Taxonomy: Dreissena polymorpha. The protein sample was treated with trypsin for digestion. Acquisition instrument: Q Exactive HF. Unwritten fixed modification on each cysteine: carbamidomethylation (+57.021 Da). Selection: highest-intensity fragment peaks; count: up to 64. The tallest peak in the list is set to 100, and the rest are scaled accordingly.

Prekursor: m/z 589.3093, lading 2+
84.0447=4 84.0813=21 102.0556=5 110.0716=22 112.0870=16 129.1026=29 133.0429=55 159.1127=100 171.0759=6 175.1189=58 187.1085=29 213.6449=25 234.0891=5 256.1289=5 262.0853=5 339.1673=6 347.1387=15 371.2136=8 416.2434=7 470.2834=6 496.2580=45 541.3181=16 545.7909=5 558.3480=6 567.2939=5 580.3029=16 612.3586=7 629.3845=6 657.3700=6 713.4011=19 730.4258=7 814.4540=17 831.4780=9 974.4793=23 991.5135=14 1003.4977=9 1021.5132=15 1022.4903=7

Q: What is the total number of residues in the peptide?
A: Its length is 11 residues.

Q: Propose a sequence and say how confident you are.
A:
  SVCTTAAVGRR (secure, 99%)

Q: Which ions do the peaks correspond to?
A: 112.0870 -> Imm-R-17, 133.0429 -> Imm-C(cam), 159.1127 -> a2, 175.1189 -> y1, 187.1085 -> b2, 234.0891 -> int(CT-28), 262.0853 -> int(CT), 347.1387 -> b3, 371.2136 -> y3-17, 416.2434 -> y8^2+, 470.2834 -> y4-17, 496.2580 -> y9^2+, 541.3181 -> y5-17, 545.7909 -> y10^2+, 558.3480 -> y5, 580.3029 -> prec-18^2+, 612.3586 -> y6-17, 629.3845 -> y6, 713.4011 -> y7-17, 730.4258 -> y7, 814.4540 -> y8-17, 831.4780 -> y8, 974.4793 -> y9-17, 991.5135 -> y9, 1003.4977 -> b10

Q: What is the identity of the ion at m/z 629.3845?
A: The ion observed at m/z 629.3845 is y6. It represents the last 6 residues (AAVGRR), charge 1+.

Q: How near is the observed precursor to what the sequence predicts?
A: The expected m/z is 589.3089, making the error +0.6 ppm.